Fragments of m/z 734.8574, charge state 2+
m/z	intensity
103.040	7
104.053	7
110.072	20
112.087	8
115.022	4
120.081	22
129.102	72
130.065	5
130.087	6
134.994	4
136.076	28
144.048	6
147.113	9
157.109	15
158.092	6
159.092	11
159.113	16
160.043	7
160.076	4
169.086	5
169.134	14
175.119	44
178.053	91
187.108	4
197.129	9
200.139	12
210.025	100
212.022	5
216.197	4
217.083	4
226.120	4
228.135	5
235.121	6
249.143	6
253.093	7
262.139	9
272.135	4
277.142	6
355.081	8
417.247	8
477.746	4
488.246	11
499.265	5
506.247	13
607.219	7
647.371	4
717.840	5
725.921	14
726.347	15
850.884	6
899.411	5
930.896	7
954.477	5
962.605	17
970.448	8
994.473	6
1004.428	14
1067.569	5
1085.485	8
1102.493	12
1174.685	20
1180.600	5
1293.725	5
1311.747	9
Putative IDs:
1. NLRDAGYFGWNR, probability 99%
PTMs: none
Chemical formula: C66H93N21O18
Calculated monoisotopic mass: 1467.7007 Da
Precursor error: -0.3 ppm
Backbone bonds with an ion: 6 of 11
Order not fixed by the main ion series: N1-L2, G6-G9, W10-N11
Explained peaks:
* 112.09 = R-NH3 immonium
* 120.08 = F immonium
* 136.08 = Y immonium
* 157.11 = y1-H2O
* 158.09 = y1-NH3
* 159.09 = W immonium
* 175.12 = y1
* 200.14 = a2
* 228.14 = b2
* 272.14 = y2-NH3
* 499.27 = b4
* 726.35 = p-NH3^2
* 899.41 = y7
* 970.45 = y8
* 994.47 = b9
* 1085.49 = y9
Probable co-eluting peptide: RHPDYSVVLLLR, 2+, precursor 734.42. Ions: b4 506.25, b8 954.48, y8 962.61, b9 1067.57, y10 1174.69, b11 1293.73, y11 1311.75

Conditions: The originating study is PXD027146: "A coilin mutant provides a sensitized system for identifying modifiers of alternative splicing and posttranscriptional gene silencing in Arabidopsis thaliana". Sample species: Arabidopsis thaliana. 2-week-old seedlings ground in liquid nitrogen, extracted in SPII+ buffer, anti-FLAG M2 or RFP-trap magnetic bead IP; digested peptides run on an Ultimate 3000 nanoLC with a 90 min gradient on a Q Exactive; Proteome Discoverer search against Araport11. Recorded for this sample: strain: Col-0; material: seedlings; time: 2 weeks old. Digestion protease: trypsin. MS instrument: Q Exactive | fragmentation: HCD.